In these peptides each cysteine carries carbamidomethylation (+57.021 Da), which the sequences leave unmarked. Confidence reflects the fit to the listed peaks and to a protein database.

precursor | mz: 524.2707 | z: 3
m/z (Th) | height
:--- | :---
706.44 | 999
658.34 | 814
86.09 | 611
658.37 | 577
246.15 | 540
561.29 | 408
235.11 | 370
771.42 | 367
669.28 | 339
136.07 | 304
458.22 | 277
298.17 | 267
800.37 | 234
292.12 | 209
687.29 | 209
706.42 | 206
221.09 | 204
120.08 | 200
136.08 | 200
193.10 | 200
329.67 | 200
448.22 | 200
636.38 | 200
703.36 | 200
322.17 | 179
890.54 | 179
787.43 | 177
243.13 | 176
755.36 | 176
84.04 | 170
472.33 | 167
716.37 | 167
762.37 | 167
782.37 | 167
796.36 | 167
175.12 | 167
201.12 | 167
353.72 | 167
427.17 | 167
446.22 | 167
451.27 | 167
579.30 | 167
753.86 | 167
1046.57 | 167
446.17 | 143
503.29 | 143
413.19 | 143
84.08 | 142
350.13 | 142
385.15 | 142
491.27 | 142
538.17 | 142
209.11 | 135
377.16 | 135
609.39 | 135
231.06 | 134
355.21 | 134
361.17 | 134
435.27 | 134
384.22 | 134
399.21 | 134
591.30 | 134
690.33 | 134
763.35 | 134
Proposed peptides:
1. DDGTGQLLLPLSDAR, very strong, 99%
Mods: none
Formula: C66H111N19O25
Explained intensity: 30%
Backbone bonds with an ion: 8 of 14
Organism: Homo sapiens
Precursor neutral mass: 1569.790 Da
Order not fixed by the main ion series: G3-L7, S12-D13
Peak assignments: {"175.12": "y1", "246.15": "y2", "448.22": "y4", "561.29": "y5", "658.34": "y6", "329.67": "y6^2", "231.06": "b2", "687.29": "b7", "800.37": "b8", "669.28": "b7-H2O", "782.37": "b8-H2O", "298.17": "internal PLS", "86.09": "imm(L/I)"}

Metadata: The origin of the sample is Homo sapiens. The enzyme used for digestion was trypsin. The peptides were measured on TripleTOF 5600.